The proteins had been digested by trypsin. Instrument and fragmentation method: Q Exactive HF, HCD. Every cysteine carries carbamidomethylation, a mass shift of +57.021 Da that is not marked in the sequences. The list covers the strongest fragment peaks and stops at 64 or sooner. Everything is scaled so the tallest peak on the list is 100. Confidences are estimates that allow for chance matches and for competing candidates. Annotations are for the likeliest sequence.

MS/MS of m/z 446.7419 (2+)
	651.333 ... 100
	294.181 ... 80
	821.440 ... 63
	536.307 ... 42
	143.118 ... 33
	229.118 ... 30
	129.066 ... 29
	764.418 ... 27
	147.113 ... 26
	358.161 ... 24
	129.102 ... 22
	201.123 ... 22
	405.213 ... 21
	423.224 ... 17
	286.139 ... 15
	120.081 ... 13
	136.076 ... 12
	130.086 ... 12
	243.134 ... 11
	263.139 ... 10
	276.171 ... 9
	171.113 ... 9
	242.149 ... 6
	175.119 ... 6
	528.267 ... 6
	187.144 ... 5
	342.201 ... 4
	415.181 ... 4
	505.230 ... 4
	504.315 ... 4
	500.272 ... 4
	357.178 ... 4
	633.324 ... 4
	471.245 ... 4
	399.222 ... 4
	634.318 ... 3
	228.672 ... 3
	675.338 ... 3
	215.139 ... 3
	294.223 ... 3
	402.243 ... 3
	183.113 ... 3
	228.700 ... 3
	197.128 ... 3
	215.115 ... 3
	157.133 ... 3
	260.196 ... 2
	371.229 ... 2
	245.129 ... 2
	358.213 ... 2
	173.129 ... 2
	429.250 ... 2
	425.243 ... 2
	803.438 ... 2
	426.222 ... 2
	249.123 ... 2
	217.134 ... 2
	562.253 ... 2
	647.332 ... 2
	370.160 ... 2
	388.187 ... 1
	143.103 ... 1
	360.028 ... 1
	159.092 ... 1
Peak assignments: 120.081 [immonium F], 129.066 [b2], 129.102 [y1-H2O], 130.086 [y1-NH3], 143.118 [int. GL-CO], 147.113 [y1], 171.113 [int. GL], 201.123 [int. LD-CO], 215.139 [int. LE-CO], 229.118 [int. LD], 242.149 [b3], 243.134 [int. LE], 276.171 [y2-H2O], 286.139 [int. GLD], 294.181 [y2], 342.201 [int. LDL], 357.178 [b4], 358.161 [int. DLE], 399.222 [int. GLDL], 405.213 [y3-H2O], 423.224 [y3], 471.245 [int. LDLE], 505.230 [int. DLEF], 536.307 [y4], 633.324 [y5-H2O], 651.333 [y5], 764.418 [y6], 821.440 [y7]
Top candidate: AGLDLEFK
Posterior probability: 50%
Runners-up: AGIDLEFK (prob. 50%)
Precursor neutral mass: 891.469 Da